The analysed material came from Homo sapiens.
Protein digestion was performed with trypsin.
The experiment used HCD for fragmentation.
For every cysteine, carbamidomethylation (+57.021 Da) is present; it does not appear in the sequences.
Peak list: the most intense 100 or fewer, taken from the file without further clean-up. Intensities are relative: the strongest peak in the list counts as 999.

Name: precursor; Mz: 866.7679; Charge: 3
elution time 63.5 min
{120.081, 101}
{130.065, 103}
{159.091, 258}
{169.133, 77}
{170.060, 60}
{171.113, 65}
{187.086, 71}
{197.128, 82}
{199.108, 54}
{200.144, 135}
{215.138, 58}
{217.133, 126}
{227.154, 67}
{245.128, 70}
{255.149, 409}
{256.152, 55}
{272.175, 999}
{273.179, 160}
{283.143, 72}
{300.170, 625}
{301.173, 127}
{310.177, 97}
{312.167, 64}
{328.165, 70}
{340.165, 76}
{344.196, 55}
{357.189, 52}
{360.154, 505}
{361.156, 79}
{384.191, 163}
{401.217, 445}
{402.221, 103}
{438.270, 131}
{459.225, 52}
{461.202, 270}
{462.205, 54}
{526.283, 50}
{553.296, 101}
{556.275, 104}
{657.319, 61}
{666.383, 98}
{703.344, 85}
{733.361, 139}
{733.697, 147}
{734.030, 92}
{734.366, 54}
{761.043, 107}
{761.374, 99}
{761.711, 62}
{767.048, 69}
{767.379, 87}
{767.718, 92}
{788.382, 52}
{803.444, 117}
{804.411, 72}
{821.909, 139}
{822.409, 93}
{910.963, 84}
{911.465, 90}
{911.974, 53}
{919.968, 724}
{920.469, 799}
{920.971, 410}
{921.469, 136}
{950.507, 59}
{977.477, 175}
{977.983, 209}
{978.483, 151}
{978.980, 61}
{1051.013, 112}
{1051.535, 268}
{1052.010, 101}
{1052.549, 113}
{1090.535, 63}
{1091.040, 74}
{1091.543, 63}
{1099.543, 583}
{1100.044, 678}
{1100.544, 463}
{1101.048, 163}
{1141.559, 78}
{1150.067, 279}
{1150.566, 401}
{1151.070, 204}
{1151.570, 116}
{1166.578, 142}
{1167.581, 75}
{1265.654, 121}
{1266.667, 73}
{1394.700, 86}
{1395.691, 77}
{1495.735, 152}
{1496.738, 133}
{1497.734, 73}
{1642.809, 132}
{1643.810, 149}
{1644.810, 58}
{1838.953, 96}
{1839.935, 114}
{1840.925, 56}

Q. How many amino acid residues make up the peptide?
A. Number of residues: 21.

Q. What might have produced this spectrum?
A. WLTPFDPVFTEVDTFHLDKYK (prob. 99%)

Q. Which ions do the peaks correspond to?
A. [(272.175, "a(2)"), (920.469, "y(15)++ 13C"), (919.968, "y(15)++"), (1100.044, "y(18)++ 13C"), (300.170, "b(2)"), (1099.543, "y(18)++"), (360.154, "internal-PFD"), (1100.544, "y(18)++ 13C2"), (401.217, "b(3)"), (920.971, "y(15)++ 13C2"), (1150.566, "y(19)++ 13C"), (1150.067, "y(19)++"), (461.202, "internal-TPFD"), (159.091, "immonium W"), (977.983, "y(16)++ 13C"), (1151.070, "y(19)++ 13C2"), (977.477, "y(16)++"), (1101.048, "y(18)++ 13C3"), (273.179, "a(2) 13C"), (1495.735, "y(12)"), (978.483, "y(16)++ 13C2"), (1643.810, "y(13) 13C"), (733.697, "y(18)+++ 13C"), (1166.578, "y(9)"), (733.361, "y(18)+++"), (821.909, "y(13)++"), (921.469, "y(15)++ 13C3"), (1496.738, "y(12) 13C"), (1642.809, "y(13)"), (438.270, "y(3)"), (301.173, "b(2) 13C"), (217.133, "internal-PF-CO"), (1265.654, "y(10)"), (803.444, "y(6)"), (1151.570, "y(19)++ 13C3"), (1051.013, "y(17)++"), (556.275, "internal-PFDPV"), (402.221, "b(3) 13C"), (553.296, "y(4)"), (120.081, "immonium F"), (666.383, "y(5)"), (310.177, "y(2)"), (1838.953, "y(15)"), (822.409, "y(13)++ 13C"), (767.718, "y(19)+++ 13C2"), (734.030, "y(18)+++ 13C2"), (911.465, "y(15)-H2O++ 13C"), (767.379, "y(19)+++ 13C"), (1394.700, "y(11)"), (703.344, "internal-PFDPVF"), (910.963, "y(15)-H2O++"), (197.128, "internal-PV"), (361.156, "internal-PFD 13C"), (1141.559, "y(19)-NH3++"), (169.133, "internal-PV-CO"), (1395.691, "y(11) 13C"), (1167.581, "y(9) 13C"), (1091.040, "y(18)-H2O++ 13C"), (1266.667, "y(10) 13C"), (1497.734, "y(12) 13C2"), (245.128, "internal-PF"), (767.048, "y(19)+++"), (171.113, "internal-TP-CO"), (1091.543, "y(18)-H2O++ 13C2"), (1090.535, "y(18)-H2O++"), (978.980, "y(16)++ 13C3"), (950.507, "y(7)"), (1644.810, "y(13) 13C2"), (215.138, "internal-LT"), (344.196, "internal-PVF"), (734.366, "y(18)+++ 13C3"), (462.205, "internal-TPFD 13C"), (199.108, "internal-TP"), (911.974, "y(15)-H2O++ 13C2"), (459.225, "internal-FDPV"), (526.283, "y(8)++")]